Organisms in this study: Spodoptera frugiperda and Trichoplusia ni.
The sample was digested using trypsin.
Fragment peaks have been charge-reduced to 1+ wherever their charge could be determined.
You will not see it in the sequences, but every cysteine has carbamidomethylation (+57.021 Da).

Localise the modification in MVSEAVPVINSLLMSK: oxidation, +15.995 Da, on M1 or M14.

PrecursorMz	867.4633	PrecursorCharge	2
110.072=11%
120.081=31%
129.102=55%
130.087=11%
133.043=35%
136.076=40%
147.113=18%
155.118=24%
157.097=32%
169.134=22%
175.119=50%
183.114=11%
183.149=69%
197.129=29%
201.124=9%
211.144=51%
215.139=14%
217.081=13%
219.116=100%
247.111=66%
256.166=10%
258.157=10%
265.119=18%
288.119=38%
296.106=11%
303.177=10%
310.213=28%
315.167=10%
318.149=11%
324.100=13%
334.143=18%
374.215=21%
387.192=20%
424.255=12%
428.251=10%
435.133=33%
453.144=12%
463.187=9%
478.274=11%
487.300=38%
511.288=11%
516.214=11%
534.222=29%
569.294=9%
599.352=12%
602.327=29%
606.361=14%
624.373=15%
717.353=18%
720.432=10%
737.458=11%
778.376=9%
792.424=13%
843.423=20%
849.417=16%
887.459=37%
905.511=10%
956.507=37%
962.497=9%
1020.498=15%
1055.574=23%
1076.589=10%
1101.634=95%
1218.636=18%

Modification at M1 explains b2 at 247.111, b5 at 534.222 and y10 at 1101.634; modification at M14 does not. The modification resides on M1; written in full, M(+15.99)VSEAVPVINSLLMSK.

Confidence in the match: very strong, 99%
Peak annotations:
- y1-18, 129.102
- y1-17, 130.087
- y1, 147.113
- b2-64, 183.114
- a2, 219.116
- b2, 247.111
- internal-SEA, 288.119
- internal-PVI, 310.213
- internal-INS, 315.167
- b3, 334.143
- internal-PVIN, 424.255
- internal-INSL, 428.251
- b4, 463.187
- y4, 478.274
- internal-PVINS, 511.288
- b5-18, 516.214
- b5, 534.222
- b6-64, 569.294
- internal-PVINSL, 624.373
- y7, 792.424
- y8, 905.511
- y10, 1101.634